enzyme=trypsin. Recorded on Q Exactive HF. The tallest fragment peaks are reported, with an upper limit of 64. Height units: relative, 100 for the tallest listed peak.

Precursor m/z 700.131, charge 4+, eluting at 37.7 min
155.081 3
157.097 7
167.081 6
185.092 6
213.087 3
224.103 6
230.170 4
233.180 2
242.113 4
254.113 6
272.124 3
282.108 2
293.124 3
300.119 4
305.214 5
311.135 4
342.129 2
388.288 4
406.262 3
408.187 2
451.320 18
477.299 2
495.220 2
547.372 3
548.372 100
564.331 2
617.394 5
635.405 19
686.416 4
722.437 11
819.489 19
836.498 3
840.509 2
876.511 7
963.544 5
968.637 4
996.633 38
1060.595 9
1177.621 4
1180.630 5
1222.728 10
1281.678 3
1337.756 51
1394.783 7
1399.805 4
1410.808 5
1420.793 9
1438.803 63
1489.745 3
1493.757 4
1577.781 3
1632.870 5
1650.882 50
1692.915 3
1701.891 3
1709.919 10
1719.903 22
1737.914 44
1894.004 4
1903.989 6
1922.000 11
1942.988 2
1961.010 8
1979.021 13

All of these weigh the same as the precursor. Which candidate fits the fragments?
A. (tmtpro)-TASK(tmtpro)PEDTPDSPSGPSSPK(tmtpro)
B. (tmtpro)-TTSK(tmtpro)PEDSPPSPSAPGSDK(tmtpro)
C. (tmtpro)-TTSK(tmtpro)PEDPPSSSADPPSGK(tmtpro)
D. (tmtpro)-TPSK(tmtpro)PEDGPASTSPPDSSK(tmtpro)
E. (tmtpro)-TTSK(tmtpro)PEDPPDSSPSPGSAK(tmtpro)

Candidate A.

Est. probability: 0.99
Ion assignments: internal GP = 155.081; internal SP-CO = 157.097; internal SP-H2O = 167.081; internal SP = 185.092; internal PD = 213.087; internal PSG-H2O = 224.103; internal PSG = 242.113; internal SPS-H2O = 254.113; internal SPS = 272.124; internal PDS-H2O = 282.108; internal PDS = 300.119; tag ion = 305.214; internal PED = 342.129; b1 = 406.262; y1 = 451.320; b2 = 477.299; y2 = 548.372; b3 = 564.331; y3-H2O = 617.394; y3 = 635.405; y4 = 722.437; y5 = 819.489; y6 = 876.511; y7 = 963.544; a4 = 968.637; b4 = 996.633; y8 = 1060.595; b6 = 1222.728; b7 = 1337.756; a8 = 1410.808; b8-H2O = 1420.793; b8 = 1438.803; b10-H2O = 1632.870; b10 = 1650.882; a11 = 1709.919; b11-H2O = 1719.903; b11 = 1737.914; a13 = 1894.004; b13-H2O = 1903.989; b13 = 1922.000; b14-H2O = 1961.010; b14 = 1979.021